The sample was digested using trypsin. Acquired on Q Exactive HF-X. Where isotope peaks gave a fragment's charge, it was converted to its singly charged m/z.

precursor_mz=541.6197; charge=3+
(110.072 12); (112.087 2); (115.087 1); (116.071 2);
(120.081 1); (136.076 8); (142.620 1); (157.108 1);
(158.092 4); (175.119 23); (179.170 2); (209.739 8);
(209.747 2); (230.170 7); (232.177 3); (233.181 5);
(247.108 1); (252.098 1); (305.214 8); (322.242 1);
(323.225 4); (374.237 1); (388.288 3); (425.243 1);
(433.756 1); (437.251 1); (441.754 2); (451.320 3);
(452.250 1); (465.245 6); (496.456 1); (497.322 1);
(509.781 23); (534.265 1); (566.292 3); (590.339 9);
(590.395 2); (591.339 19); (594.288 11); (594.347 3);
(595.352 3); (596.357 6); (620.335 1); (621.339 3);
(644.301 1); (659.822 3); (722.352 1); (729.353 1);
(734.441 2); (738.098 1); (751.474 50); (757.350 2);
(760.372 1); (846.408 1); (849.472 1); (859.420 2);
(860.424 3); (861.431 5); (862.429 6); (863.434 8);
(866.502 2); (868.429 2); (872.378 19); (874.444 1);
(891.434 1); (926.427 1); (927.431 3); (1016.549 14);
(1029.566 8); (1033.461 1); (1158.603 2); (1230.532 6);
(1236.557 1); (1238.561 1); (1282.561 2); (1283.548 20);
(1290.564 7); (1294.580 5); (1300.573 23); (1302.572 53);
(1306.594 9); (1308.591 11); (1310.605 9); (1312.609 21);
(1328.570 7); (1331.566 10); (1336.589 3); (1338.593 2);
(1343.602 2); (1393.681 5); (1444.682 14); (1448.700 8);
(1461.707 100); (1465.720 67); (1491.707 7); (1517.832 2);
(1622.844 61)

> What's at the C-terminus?
It is arginine (R).

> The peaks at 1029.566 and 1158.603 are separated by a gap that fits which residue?
The two peaks differ by 129.037; this matches glutamate (E), residue mass 129.043.

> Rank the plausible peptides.
[TMTpro]-C[Carbamidomethyl]EYDGSK[TMTpro]R (prob. 99%)

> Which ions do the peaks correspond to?
imm(R-NH3) = 112.087; imm(Y) = 136.076; y1-H2O = 157.108; y1-NH3 = 158.092; y1 = 175.119; cleaved tag = 305.214; y5-NH3++ = 425.243; y5++ = 433.756; a1 = 437.251; b1 = 465.245; a2 = 566.292; y2-NH3 = 590.395; b2 = 594.288; a3 = 729.353; y4-NH3 = 734.441; y4 = 751.474; b3 = 757.350; y5-NH3 = 849.472; y5 = 866.502; b4 = 872.378; y6 = 1029.566; y7 = 1158.603; prec = 1622.844

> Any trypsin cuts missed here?
The enzyme failed to cut after K7, giving a count of 1.

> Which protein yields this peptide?
Prolow-density lipoprotein receptor-related protein 1 (LRP1, A0A9F2R5H0), residues 1856 to 1863.

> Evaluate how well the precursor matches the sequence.
The calculated value is m/z 541.6199, and the resulting error is -0.4 ppm.